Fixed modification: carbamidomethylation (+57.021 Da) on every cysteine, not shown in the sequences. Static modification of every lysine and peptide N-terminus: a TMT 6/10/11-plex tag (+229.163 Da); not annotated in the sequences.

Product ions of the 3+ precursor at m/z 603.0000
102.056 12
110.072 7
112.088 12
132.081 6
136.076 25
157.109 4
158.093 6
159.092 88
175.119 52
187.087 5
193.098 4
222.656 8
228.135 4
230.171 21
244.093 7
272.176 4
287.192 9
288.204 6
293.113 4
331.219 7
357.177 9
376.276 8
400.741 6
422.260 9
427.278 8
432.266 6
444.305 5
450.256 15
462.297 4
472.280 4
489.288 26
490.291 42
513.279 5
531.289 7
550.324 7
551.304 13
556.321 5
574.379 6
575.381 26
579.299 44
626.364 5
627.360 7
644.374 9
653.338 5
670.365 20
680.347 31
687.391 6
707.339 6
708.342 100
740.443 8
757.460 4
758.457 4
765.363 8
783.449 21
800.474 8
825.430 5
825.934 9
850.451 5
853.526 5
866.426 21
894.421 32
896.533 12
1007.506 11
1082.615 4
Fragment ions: 175.119 = y1+ +R, 331.219 = y2+ +R, 444.305 = y3+ +I, 222.656 = y3++, 687.391 = y5+ +NE, 800.474 = y6+ +L, 400.741 = y6++, 550.324 = y8++ +WL, 287.192 = b1+ +G, 450.256 = b2+ +Y, 579.299 = b3+ +E, 708.342 = b4+ +E, 894.421 = b5+ +W, 1007.506 = b6+ +L, 157.109 = y1-H2O+, 158.093 = y1-NH3+, 427.278 = y3-NH3+, 556.321 = y4-NH3+, 670.365 = y5-NH3+, 783.449 = y6-NH3+, 896.533 = y7-NH3+, 1082.615 = y8-NH3+, 422.260 = a2+, 551.304 = a3+, 680.347 = a4+, 866.426 = a5+, 228.135 = int LN, 244.093 = int NE, 293.113 = int YE, 357.177 = int LNE, 513.279 = int NEIR, 102.056 = Imm-E, 112.088 = Imm-R-NH3, 136.076 = Imm-Y, 159.092 = Imm-W, 230.171 = whole tag
Plausible peptides:
- GYEEWLLNEIRR (99%)
PTMs: only the fixed ones
Monoisotopic mass: 1805.9627 Da
Matched intensity: 73%
Bond coverage: 10 of 11
Measured neutral mass: 1805.978 Da
Order taken from the database: N8-E9

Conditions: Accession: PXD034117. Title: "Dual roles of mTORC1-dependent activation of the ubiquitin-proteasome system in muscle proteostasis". Source organism: Mus musculus. Sample details: material: skeletal muscle. Enzyme used for proteolysis: trypsin. Instrument for these spectra: Q Exactive HF.